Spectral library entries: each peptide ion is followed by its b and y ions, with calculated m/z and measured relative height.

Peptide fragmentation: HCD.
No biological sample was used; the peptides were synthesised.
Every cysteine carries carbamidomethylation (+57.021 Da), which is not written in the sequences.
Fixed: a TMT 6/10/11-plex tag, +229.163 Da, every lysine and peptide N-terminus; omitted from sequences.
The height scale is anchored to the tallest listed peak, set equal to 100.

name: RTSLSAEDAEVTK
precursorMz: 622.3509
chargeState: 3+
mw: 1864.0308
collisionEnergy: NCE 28
x: [239.165, 287.679, 344.221, 376.276, 386.271, 387.737, 423.256, 477.323, 487.777, 545.291, 546.293, 576.392, 580.809, 645.330, 687.435, 694.865, 705.434, 745.388, 774.467, 776.472, 845.504, 891.498, 974.547, 1020.541, 1089.574, 1091.578, 1160.611, 1289.653]
intensity: [2, 2, 1, 23, 2, 7, 6, 64, 18, 100, 4, 32, 25, 41, 6, 7, 19, 2, 3, 17, 5, 8, 4, 2, 16, 1, 4, 10]
ann: ["y2++", "b3++", "b4++", "y1+", "b1+", "b5++", "b6++", "y2+", "b7++", "b8++", "y8++", "y3+", "b9++", "b10++", "b4+", "b11++", "y4+", "b12++", "b5+", "y5+", "b6+", "y6+", "b7+", "y7+", "b8+", "y8+", "b9+", "b10+"]

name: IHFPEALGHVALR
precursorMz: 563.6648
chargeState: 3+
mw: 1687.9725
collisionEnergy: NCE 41
x: [175.119, 240.660, 288.203, 298.187, 314.194, 326.698, 343.254, 359.240, 362.721, 383.240, 418.759, 427.242, 458.309, 462.761, 480.313, 531.806, 547.813, 595.367, 616.343, 627.382, 652.389, 724.434, 765.473, 836.510, 853.477, 924.514, 965.553, 1062.605, 1094.620]
intensity: [23, 10, 3, 9, 12, 5, 52, 15, 5, 2, 2, 14, 24, 7, 100, 2, 1, 11, 1, 46, 40, 2, 18, 23, 5, 4, 14, 16, 2]
ann: ["y1+", "b2++", "y2+", "y5++", "b3++", "y6++", "b1+", "y3+", "b4++", "y7++", "y8++", "b5++", "y4+", "b6++", "b2+", "y10++", "b8++", "y5+", "b9++", "b3+", "y6+", "b4+", "y7+", "y8+", "b5+", "b6+", "y9+", "y10+", "b8+"]

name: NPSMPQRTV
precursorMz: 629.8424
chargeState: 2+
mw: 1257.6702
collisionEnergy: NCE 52
x: [118.086, 219.134, 344.213, 366.197, 375.235, 441.266, 503.294, 528.298, 600.346, 659.338, 731.387, 818.419, 915.472]
intensity: [3, 11, 100, 7, 6, 18, 2, 63, 12, 18, 4, 2, 4]
ann: ["y1+", "y2+", "b1+", "y6++", "y3+", "b2+", "y4+", "b3+", "y5+", "b4+", "y6+", "y7+", "y8+"]

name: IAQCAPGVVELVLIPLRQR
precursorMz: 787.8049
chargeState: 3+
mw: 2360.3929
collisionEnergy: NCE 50
x: [175.119, 303.178, 335.211, 343.254, 391.753, 414.291, 459.279, 542.350, 554.372, 572.363, 669.415, 702.381, 773.418, 782.500, 870.471, 895.584, 927.492, 994.652, 1026.560, 1107.736, 1125.629, 1236.779, 1254.671, 1335.847]
intensity: [33, 16, 8, 74, 2, 81, 2, 94, 4, 1, 16, 96, 100, 4, 5, 5, 59, 3, 19, 2, 5, 1, 5, 2]
ann: ["y1+", "y2+", "y5++", "b1+", "y6++", "b2+", "y3+", "b3+", "y9++", "y4+", "y5+", "b4+", "b5+", "y6+", "b6+", "y7+", "b7+", "y8+", "b8+", "y9+", "b9+", "y10+", "b10+", "y11+"]

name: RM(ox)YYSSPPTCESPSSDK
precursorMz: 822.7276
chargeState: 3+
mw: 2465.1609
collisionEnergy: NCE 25
x: [376.276, 381.713, 386.271, 425.229, 430.220, 473.736, 491.303, 517.252, 565.779, 569.766, 578.335, 614.305, 664.829, 665.367, 668.816, 717.343, 744.844, 760.859, 762.419, 809.366, 849.452, 852.882, 859.433, 944.924, 946.465, 978.494, 988.440, 1033.497, 1045.953, 1138.525, 1239.572, 1328.651, 1336.625, 1433.678, 1704.756]
intensity: [39, 32, 3, 12, 5, 4, 7, 15, 7, 5, 13, 5, 10, 18, 4, 89, 15, 5, 100, 48, 47, 70, 4, 6, 4, 15, 3, 29, 22, 7, 6, 6, 12, 6, 3]
ann: ["y1+", "y5++", "b1+", "y6++", "b4++", "b5++", "y2+", "b6++", "b7++", "y8++", "y3+", "b8++", "b9++", "y4+", "y10++", "y11++", "b10++", "y12++", "y5+", "b11++", "y6+", "b12++", "b4+", "b14++", "b5+", "y7+", "b15++", "b6+", "b16++", "y8+", "y9+", "b9+", "y10+", "y11+", "b12+"]

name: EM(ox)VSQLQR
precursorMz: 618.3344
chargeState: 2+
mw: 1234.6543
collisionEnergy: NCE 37
x: [175.119, 359.213, 605.317, 631.352, 730.421, 820.407]
intensity: [100, 60, 20, 20, 40, 40]
ann: ["y1+", "b1+", "b3+", "y5+", "y6+", "b5+"]

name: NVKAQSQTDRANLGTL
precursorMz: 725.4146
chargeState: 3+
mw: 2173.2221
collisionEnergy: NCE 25
x: [132.102, 233.150, 290.171, 344.213, 400.773, 403.255, 436.292, 443.282, 500.321, 543.837, 607.867, 658.390, 715.904, 744.436, 866.481, 886.494, 916.015, 943.036, 960.511, 971.547, 1022.071, 1175.601]
intensity: [10, 23, 4, 12, 15, 4, 21, 8, 44, 15, 17, 10, 100, 38, 8, 8, 8, 12, 8, 17, 12, 8]
ann: ["y1+", "y2+", "y3+", "b1+", "b3++", "y4+", "b4++", "b2+", "b5++", "b6++", "b7++", "b8++", "b9++", "y7+", "y14++", "b12++", "y15++", "b13++", "y9+", "b14++", "b15++", "y11+"]

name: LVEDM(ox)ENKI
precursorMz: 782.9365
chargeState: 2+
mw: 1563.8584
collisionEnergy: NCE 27
x: [343.254, 442.323, 489.360, 571.365, 603.403, 686.392, 717.389, 879.481, 962.470, 994.508, 1123.550, 1222.619]
intensity: [58, 30, 11, 13, 18, 100, 61, 55, 12, 13, 22, 34]
ann: ["b1+", "b2+", "y2+", "b3+", "y3+", "b4+", "b8++", "y5+", "b6+", "y6+", "y7+", "y8+"]